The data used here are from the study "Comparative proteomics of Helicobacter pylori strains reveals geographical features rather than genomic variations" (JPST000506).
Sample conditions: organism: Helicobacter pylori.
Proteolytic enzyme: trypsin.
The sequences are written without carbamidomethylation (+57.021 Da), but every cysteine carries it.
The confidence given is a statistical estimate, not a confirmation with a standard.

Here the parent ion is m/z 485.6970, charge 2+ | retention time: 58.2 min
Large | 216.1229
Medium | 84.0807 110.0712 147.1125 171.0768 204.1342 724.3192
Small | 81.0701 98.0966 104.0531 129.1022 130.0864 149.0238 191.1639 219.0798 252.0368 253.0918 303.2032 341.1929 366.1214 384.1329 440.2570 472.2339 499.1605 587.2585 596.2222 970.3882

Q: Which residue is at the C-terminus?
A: That is lysine (K).

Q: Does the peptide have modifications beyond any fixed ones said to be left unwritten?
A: No, none to report.

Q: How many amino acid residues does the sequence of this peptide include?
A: Peptide length = 8 residues.

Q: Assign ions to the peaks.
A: imm. K-NH3 (84.0807), imm. M (104.0531), imm. H (110.0712), y1-H2O (129.1022), y1-NH3 (130.0864), y1 (147.1125), y2 (204.1342), a2 (219.0798), y3 (341.1929), b3-H2O (366.1214), b3 (384.1329), y4 (472.2339), b4 (499.1605), y5 (587.2585), y6 (724.3192), p (970.3882)

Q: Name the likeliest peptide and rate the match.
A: DMHDMHGK, 99%

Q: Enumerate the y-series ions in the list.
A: y1, y2, y3, y4, y5 and y6.

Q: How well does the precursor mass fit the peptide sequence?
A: Expected m/z 485.6971; deviation -0.2 ppm.

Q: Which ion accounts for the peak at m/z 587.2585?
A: m/z 587.2585 is due to y5, that is, the last 5 residues (DMHGK), charge 1+.

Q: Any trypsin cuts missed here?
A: Zero missed sites.